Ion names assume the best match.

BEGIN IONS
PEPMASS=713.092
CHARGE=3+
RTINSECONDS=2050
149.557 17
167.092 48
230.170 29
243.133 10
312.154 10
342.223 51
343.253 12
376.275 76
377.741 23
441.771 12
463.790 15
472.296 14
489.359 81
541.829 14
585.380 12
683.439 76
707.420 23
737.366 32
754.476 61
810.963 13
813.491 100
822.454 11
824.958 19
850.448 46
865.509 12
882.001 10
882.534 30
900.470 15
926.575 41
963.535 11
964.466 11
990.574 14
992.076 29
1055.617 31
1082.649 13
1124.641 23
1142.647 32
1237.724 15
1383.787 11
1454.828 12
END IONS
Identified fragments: 376.275 y1 | 489.359 y2 | 683.439 y3 | 342.223 y3++ | 754.476 y4 | 377.741 y4++ | 882.534 y5 | 441.771 y5++ | 1082.649 y7 | 541.829 y7++ | 343.253 b1 | 472.296 b2 | 585.380 b3 | 813.491 b5 | 926.575 b6 | 1055.617 b7 | 1142.647 b8 | 1383.787 b10 | 1454.828 b11 | 824.958 b12++ | 865.509 y5-NH3 | 1124.641 b8-H2O | 1237.724 b9-H2O | 707.420 parent-NH3+++ | 243.133 int EL | 230.170 tag ion
Ranking: {"(tmt)-IELEVLESLQAH(cam)LK(tmt)": "90%"}
Modifications: a TMT 6/10/11-plex tag on the N-terminus, carbamidomethylation on H12 and a TMT 6/10/11-plex tag on K14
Cleavages seen: 12 of 13
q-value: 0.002
Organism: Chaetomium thermophilum
Precursor neutral mass: 2136.254 Da
Stretches of unproven order: E4-V5

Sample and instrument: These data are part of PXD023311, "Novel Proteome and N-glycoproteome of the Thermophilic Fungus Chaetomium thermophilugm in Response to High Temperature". Source organism: Thermochaetoides thermophila. Recorded for this sample: strain: CGMCC 3.17990; material: mycelium; medium: CCM medium; time: 3 days growth; temperature: 30, 50 and 55 °C mixed in one TMT set; fraction: 8. The sample was digested using trypsin. MS/MS on Q Exactive Plus, fragmentation by HCD.